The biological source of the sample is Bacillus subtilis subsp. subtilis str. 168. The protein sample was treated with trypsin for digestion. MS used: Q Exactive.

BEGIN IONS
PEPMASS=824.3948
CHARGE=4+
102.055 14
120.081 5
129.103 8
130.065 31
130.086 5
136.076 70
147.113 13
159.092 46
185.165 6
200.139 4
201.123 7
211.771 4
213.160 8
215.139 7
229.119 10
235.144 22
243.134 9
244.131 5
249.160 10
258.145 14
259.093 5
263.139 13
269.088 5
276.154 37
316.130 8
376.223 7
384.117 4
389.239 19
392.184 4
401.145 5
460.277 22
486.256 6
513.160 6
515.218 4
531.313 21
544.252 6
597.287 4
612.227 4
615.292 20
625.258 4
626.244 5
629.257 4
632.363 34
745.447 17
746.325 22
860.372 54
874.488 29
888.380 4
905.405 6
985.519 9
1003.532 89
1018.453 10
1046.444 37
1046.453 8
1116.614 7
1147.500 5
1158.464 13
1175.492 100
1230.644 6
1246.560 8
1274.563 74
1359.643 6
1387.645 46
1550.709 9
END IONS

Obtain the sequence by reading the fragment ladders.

The precursor ion (m/z 824.3948, charge 4+) has a neutral mass of 3293.550 Da.

y ions: C-terminus first, starting mass water plus a proton (19.018):
y1 147.113: +128.095 = K
y2 276.154: +129.041 = E
y3 389.239: +113.085 = L/I
y4 460.277: +71.038 = A
y5 531.313: +71.036 = A
y6 632.363: +101.050 = T
y7 745.447: +113.084 = L/I
y8 874.488: +129.041 = E
y9 1003.532: +129.044 = E
y10 1116.614: +113.082 = L/I
The whole peptide (MH+) lies 2177.94 above the last y ion, matching unidentified residues

In the b series, reading runs from the N-terminus and begins at a proton (1.007):
b(n) 544.252: +543.245 = unidentified residues
b(n) 615.292: +71.040 = A
b(n) 746.325: +131.033 = M
b(n) 860.372: +114.047 = N
b(n) 1046.453: +186.081 = W
b(n) 1175.492: +129.039 = E
b(n) 1274.563: +99.071 = V
b(n) 1387.645: +113.082 = L/I
b(n) 1550.709: +163.064 = Y

Given the precursor mass, the b ion at 1550.709 and the y ion at 1116.614 break bonds that are 628.24 apart: unidentified residues

Result: [543.245 Da]AMNWEVLY[628.24 Da]LEELTAALEK, incomplete where a mass is shown. Read L as L or I.

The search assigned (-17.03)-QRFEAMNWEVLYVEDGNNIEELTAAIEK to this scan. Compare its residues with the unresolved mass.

(-17.03)-QRFE accounts for the 543.245 gap (calc. 543.244).
VEDGNN accounts for the 628.24 gap (calc. 628.245).
The whole peptide comes to 3293.555 Da, against 3293.550 measured.

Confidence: almost certain, 99%
Explained peaks: 1175.492 b9; 1003.532 y9; 1274.563 b10; 136.076 imm. Y; 860.372 b7; 159.092 imm. W; 1387.645 b11; 276.154 y2; 632.363 y6; 874.488 y8; 746.325 b6; 235.144 int(YV-CO); 460.277 y4; 531.313 y5; 615.292 b5; 389.239 y3; 745.447 y7; 102.055 imm. E; 258.145 y2-H2O; 147.113 y1; 263.139 int(YV); 1158.464 b9-NH3; 1018.453 a8; 229.119 int(EV); 1550.709 b12; 243.134 int(IE); 985.519 y9-H2O; 129.103 y1-H2O; 213.160 int(VL); 1246.560 a10; 1046.453 b8; 316.130 int(WE); 1116.614 y10; 376.223 int(VLY); 201.123 int(EV-CO); 215.139 int(LT); 544.252 b4; 1359.643 a11; 185.165 int(VL-CO); 1147.500 a9; 130.086 y1-NH3; 244.131 int(TAA); 120.081 imm. F; 401.145 int(DGNN); 259.093 int(EE); 515.218 b8-NH3²⁺; 392.184 int(YVE)